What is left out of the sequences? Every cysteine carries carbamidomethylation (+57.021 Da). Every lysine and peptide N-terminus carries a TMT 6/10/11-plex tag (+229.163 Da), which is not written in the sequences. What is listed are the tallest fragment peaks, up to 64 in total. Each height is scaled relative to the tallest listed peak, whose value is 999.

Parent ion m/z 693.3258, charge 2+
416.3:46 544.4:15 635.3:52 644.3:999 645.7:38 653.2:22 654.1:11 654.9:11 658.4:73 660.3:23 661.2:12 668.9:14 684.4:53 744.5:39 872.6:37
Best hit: MVSQS[Phospho]QPGSR
Reliability: 30%
Could also be: MVS[Phospho]QSQPGSR - 30%
Measured neutral mass: 1384.637 Da
Marked peaks (best match): 416.3 y4, 644.3 p-H3PO4(2+), 658.4 b4-NH3, 684.4 p-H2O(2+), 744.5 b5-H3PO4, 872.6 b6-H3PO4

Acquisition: The sample was prepared from Mus musculus. Experimental condition: material: striatum; treatment: L-DOPA; extract: phosphopeptide enrichment (Fe-NTA). The peptides result from digestion with trypsin. Instrument: Orbitrap Fusion; fragmentation: CID. Fragments were measured at unit resolution, so match them within 0.5 m/z.